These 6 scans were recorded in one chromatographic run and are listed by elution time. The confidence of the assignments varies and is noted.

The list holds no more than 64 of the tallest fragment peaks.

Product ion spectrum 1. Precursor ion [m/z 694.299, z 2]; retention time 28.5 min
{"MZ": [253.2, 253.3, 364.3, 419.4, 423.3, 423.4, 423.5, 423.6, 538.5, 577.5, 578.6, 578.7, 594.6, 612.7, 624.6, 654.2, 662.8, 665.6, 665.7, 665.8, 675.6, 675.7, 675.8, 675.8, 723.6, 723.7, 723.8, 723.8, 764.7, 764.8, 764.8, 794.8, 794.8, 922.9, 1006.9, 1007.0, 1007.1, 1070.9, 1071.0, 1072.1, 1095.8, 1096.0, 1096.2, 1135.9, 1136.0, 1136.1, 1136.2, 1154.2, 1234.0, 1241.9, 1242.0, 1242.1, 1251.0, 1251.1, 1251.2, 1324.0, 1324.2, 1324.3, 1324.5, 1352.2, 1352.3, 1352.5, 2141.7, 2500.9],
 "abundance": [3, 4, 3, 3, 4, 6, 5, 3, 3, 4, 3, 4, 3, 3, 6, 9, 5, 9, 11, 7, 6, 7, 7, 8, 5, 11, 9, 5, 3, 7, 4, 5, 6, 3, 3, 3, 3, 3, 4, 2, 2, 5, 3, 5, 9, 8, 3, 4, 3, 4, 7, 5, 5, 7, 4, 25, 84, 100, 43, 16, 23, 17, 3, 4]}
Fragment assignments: y5 = 594.6, y6 +A = 665.7, y7 +V = 764.8, y9 +NQ = 1006.9, y10 +E = 1135.9, b5 = 624.6, b6 +V = 723.7, b7 +A = 794.8, b8 +Q = 922.9, b11 +M(ox)GD = 1241.9, y5-NH3 = 577.5, b3-H2O = 364.3
Top hit: HDENQVAQM(ox)GDK - 85%
Modifications: oxidation on M9

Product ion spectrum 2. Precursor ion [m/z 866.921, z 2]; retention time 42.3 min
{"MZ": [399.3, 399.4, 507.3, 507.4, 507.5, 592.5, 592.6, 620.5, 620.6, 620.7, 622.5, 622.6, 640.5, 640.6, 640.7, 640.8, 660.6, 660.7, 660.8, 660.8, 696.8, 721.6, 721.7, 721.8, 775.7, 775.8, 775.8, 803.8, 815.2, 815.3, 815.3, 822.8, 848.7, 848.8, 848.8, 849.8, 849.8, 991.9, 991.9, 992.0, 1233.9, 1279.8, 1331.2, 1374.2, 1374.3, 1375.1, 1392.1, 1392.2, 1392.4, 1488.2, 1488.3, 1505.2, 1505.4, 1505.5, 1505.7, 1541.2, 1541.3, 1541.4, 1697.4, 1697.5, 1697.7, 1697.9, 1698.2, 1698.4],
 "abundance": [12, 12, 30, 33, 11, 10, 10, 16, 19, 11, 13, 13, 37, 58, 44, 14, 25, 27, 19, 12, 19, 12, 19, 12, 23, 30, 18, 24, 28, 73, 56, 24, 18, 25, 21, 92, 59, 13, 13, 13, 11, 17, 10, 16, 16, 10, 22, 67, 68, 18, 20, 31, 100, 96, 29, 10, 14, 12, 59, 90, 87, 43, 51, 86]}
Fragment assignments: y5 = 660.7, y6 +D = 775.8, y8 +TD = 991.9, y10 +NQ = 1233.9, y12 +GT = 1392.1, y12^2 = 696.8, y13 +I = 1505.2, b4 = 399.4
Top hit: EVIGTNQTDDKELDR - 50%

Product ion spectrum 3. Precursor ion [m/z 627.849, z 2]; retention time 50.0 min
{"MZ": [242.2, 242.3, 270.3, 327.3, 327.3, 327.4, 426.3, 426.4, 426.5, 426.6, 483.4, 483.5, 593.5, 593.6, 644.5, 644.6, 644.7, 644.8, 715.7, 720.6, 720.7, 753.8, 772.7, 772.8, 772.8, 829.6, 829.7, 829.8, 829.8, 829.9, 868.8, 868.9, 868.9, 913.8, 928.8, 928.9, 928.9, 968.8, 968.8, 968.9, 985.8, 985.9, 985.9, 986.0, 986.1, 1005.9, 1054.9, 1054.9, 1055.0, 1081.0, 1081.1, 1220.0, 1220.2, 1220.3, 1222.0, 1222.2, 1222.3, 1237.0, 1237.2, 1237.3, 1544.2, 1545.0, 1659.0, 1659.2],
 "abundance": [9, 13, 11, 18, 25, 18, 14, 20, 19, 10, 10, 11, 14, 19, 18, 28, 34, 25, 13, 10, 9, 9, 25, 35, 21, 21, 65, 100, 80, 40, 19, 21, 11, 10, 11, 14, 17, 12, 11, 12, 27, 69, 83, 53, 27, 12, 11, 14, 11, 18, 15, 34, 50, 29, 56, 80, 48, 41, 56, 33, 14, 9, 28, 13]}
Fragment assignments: y6 = 644.7, y7 +A = 715.7, y8 +G = 772.8, y9 +G = 829.8, y10 +V = 928.9, y11 +G = 985.9, b3 +(cam)-VLG = 327.3, b4 +V = 426.4, b5 +G = 483.5, b12 = 1081.0, y11-NH3 = 968.8, b7-H2O = 593.6, a10 = 868.8
Top hit: (cam)-VLGVGGAGNNAIR - 35%

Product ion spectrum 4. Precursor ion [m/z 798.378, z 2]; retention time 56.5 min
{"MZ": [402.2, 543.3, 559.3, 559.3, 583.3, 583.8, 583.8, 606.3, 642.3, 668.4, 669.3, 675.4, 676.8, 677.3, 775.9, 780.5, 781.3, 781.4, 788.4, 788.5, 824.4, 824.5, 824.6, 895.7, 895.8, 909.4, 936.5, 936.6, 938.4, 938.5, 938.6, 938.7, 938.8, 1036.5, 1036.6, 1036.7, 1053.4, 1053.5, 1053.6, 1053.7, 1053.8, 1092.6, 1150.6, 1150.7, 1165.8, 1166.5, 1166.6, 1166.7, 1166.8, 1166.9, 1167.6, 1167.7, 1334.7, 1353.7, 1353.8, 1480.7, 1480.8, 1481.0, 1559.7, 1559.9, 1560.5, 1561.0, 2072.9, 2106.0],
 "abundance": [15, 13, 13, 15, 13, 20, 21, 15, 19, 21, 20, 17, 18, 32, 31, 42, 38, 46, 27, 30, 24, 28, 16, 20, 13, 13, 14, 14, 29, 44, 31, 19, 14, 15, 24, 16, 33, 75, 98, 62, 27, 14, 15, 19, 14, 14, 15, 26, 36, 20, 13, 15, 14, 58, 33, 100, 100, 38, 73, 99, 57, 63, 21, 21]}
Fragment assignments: y5 = 559.3, y7 +HQ = 824.5, y8 +N = 938.5, y9 +D = 1053.6, y10 +I = 1166.8, y10^2 = 583.8, y11^2 +W = 677.3, y13 +GA = 1480.7, b5 = 543.3, b8 +DNH = 909.4, b10 +QI = 1150.7, y9-NH3 = 1036.6, y11-H2O = 1334.7, a4 = 402.2
Top hit: DGAWIDNHQIEAAR - 90%
Modifications: none

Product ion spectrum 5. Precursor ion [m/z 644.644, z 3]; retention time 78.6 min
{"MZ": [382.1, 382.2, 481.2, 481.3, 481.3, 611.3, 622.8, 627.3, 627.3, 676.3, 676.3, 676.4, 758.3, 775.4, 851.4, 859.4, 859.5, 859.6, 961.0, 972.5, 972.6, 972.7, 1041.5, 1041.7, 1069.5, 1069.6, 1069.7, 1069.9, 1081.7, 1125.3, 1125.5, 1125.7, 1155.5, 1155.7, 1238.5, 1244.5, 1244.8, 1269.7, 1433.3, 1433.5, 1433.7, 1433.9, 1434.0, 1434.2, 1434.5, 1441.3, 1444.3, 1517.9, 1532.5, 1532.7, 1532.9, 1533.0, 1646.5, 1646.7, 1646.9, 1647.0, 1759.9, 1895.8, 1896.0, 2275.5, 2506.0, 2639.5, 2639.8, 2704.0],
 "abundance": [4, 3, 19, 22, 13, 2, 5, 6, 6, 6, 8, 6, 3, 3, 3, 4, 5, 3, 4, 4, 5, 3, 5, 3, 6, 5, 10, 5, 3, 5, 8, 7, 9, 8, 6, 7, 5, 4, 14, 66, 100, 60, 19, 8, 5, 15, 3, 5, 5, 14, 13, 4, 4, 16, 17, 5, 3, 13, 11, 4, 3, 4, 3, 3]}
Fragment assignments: y6 = 676.3, y7 +V = 775.4, y9 +HE = 1041.5, y10 +N = 1155.5, y12 +FM = 1433.7, y13 +V = 1532.7, y14 +N = 1646.9, y11-NH3 = 1269.7, b4-H2O = 382.1, b5-H2O = 481.3, b11-H2O = 1238.5
Top hit: EGVNVFMNHEVLSVDDK - 85%
Modifications: none

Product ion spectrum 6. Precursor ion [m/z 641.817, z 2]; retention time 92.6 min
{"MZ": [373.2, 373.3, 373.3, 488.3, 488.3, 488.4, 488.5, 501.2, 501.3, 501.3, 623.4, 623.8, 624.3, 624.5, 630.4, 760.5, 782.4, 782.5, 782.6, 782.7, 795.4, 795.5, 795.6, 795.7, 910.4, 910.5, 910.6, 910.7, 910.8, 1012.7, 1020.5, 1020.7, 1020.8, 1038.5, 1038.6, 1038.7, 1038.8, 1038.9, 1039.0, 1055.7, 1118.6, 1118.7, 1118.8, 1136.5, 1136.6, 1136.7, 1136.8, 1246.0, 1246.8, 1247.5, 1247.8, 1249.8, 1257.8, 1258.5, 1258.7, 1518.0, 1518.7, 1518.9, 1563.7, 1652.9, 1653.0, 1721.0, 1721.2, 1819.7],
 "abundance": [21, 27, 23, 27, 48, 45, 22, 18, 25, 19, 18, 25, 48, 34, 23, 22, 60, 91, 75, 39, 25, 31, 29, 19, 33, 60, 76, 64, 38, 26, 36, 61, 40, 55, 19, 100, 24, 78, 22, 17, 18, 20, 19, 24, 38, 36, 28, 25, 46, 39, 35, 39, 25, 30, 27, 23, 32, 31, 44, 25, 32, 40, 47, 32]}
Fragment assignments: y4 = 488.3, y6 +FF = 782.5, y7 +Q = 910.6, y8 +Q = 1038.7, b3 +DEQ = 373.3, b4 +Q = 501.3, b6 +FF = 795.5, b9 +DLL = 1136.6, b5-H2O = 630.4, b9-H2O = 1118.7
Top hit: DEQQFFDLLK - 80%

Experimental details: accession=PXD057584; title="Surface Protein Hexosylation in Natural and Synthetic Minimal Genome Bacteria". Species listed for the study: Mycoplasmoides genitalium G37 and Mycoplasma mycoides subsp. capri str. GM12. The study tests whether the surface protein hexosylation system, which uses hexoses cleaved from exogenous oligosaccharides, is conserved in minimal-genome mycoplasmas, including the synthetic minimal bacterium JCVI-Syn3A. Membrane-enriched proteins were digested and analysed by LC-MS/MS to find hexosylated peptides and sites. Recorded for this sample: strain: JCVI-Syn3A; material: membrane-enriched cell fraction; genotype: synthetic minimal genome; medium: SP4 medium with 3 mg/mL maltose; time: stationary phase; extract: trypsin/Lys-C digest, C18 cleanup. The protease here was trypsin. Mass spectrometer: LTQ Orbitrap Velos Pro. Fragment m/z values are accurate only to about 0.5.